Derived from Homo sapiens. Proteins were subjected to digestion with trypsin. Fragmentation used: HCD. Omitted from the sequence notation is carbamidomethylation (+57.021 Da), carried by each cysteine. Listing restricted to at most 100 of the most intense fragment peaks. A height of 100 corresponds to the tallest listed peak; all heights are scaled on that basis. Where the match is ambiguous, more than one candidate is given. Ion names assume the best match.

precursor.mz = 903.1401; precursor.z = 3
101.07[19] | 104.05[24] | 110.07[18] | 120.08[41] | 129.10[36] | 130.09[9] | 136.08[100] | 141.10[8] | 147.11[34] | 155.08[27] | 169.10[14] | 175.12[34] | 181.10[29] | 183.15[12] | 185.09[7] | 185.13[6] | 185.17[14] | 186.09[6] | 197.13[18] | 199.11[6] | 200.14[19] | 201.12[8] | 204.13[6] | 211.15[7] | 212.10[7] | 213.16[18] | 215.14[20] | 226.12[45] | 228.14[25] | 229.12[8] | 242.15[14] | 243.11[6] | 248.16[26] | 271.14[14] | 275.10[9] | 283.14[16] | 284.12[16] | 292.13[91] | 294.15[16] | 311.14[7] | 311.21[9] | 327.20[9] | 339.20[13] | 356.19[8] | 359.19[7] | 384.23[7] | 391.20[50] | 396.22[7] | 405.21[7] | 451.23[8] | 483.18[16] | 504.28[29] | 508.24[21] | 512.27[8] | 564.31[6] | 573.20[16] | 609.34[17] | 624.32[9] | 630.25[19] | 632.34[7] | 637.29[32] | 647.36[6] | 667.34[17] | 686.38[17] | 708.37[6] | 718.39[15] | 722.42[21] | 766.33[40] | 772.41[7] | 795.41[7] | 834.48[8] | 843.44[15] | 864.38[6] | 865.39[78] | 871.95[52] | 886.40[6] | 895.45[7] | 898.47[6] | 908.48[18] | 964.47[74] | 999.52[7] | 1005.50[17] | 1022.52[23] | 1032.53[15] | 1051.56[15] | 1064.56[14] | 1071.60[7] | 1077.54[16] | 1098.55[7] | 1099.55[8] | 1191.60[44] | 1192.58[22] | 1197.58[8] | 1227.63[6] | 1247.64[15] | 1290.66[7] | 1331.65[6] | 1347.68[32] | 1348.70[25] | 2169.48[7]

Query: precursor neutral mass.
The calculation (m/z − 1.00728) × 3 returns 2706.398 Da.

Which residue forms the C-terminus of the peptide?
Lysine (K)

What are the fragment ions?
101.07,imm(Q)
104.05,imm(M)
129.10,y1-H2O+
130.09,y1-NH3+
136.08,imm(Y)
147.11,y1+
155.08,int. PG
185.13,int. AL
185.17,int. VL-CO
200.14,int. QV-CO
201.12,int. VE-CO
212.10,int. NP
213.16,int. VL
226.12,int. PGA
228.14,int. QV
229.12,int. VE
242.15,int. QL
248.16,y2+
271.14,int. GVN
275.10,b2-NH3+
292.13,b2+
327.20,int. VNL
339.20,int. PGAL
356.19,int. QLN
359.19,y3-H2O+
384.23,int. LGVN
391.20,b3+
396.22,int. PGALG
405.21,int. LYQ
504.28,b4+
508.24,y4+
637.29,y5+
667.34,b5+
766.33,y6+
795.41,b6+
843.44,y16++
865.39,y7+
908.48,b7+
964.47,y8+
1005.50,b8-NH3+
1022.52,b8+
1077.54,y9+
1191.60,y10+
1247.64,b11+
1290.66,y11+
1347.68,y12+

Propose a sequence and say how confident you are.
YQVLYQLNPGALGVNLVVEEMETK
Chance of being right: 99%

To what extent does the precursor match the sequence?
Taking 903.1386 as the calculated m/z, the error equals +1.7 ppm.

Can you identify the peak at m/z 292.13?
m/z 292.13 represents b2+, namely the first 2 residues (YQ), charge 1+.